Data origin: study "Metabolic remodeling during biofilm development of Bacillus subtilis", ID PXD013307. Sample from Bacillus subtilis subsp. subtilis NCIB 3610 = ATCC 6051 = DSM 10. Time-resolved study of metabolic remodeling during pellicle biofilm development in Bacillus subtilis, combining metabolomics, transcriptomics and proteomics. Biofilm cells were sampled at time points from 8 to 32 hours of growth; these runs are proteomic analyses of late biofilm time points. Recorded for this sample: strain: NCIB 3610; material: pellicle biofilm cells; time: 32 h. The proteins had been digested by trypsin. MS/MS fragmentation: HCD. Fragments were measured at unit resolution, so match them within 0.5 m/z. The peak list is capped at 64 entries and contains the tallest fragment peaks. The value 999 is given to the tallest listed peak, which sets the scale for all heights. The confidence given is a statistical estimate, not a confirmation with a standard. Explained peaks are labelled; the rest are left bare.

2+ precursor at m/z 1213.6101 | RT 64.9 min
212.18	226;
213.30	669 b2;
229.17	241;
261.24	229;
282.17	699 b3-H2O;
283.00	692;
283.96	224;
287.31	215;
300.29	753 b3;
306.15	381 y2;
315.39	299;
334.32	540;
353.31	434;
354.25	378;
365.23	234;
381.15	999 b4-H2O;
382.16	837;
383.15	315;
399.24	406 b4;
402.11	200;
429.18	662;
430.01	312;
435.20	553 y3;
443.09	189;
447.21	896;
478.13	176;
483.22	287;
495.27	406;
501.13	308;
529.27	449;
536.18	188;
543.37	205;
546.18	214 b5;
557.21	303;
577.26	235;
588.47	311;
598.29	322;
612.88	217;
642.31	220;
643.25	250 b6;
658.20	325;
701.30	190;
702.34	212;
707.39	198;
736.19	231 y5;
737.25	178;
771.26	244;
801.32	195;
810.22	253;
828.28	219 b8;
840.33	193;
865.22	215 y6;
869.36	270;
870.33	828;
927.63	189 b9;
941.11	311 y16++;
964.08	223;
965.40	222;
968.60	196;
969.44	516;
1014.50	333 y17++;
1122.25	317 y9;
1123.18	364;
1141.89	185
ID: LVSVFPNAVIYTSAVEWDEMR, probability 99%
Mods: none
Elemental formula: C111H168N26O33S
Monoisotopic mass: 2425.1988 Da
Error: +2.8 ppm
Backbone bonds with an ion: 12 of 20
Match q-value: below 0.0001
Protein match: Probable quorum-quenching lactonase YtnP (ytnP, O34760)
Measured neutral mass: 2425.206 Da
Residues whose order the peaks leave open: L1-V2, N7-A8, I10-T12, S13-V15, W17-D18, M20-R21